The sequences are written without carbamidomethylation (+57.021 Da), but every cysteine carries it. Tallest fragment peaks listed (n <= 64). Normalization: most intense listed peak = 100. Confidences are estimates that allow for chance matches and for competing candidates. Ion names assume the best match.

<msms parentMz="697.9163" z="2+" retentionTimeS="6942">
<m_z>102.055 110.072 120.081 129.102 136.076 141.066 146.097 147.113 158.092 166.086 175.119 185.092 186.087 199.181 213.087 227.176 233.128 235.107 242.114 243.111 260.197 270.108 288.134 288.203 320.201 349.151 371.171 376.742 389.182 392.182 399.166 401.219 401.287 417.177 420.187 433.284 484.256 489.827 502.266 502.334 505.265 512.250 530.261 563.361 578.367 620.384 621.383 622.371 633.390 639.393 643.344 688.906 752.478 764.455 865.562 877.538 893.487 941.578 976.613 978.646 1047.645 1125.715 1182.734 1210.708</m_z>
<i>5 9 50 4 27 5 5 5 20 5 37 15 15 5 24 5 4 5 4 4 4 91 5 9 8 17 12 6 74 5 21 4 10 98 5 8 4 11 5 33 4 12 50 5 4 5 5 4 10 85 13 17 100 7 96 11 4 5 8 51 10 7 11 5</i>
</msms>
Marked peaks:
175.12: y1
288.20: y2
401.29: y3
502.33: y4
639.39: y5
752.48: y6
376.74: y6(2+)
865.56: y7
433.28: y7(2+)
978.65: y8
489.83: y8(2+)
1125.72: y9
563.36: y9(2+)
1182.73: y10
620.38: y11(2+)
213.09: b2
270.11: b3
417.18: b4
530.26: b5
643.34: b6
893.49: b8
158.09: y1-17
621.38: y5-18
622.37: y5-17
399.17: b4-18
512.25: b5-18
185.09: a2
242.11: a3
389.18: a4
502.27: a5
688.91: parent-18(2+)
199.18: int LL-28
227.18: int LL
102.06: imm. E
110.07: imm. H
120.08: imm. F
Potential peptides:
1) [Delta:H(2)C(2)]-EGGFLLLHTLLR [0.90]
Mods: an acetaldehyde adduct on the N-terminus; Calculated mass: 1393.8082 Da; Precursor mass error: +7.1 ppm; Matched intensity: 83%; Bonds covered: 11 of 11; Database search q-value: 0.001; Observed mass: 1393.818 Da; Residues whose order the peaks leave open: none

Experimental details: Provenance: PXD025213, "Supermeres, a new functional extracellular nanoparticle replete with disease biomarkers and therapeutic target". The sample was taken from Homo sapiens. The digestion used trypsin. For these measurements the instrument was Q Exactive Plus and fragmentation was done by HCD.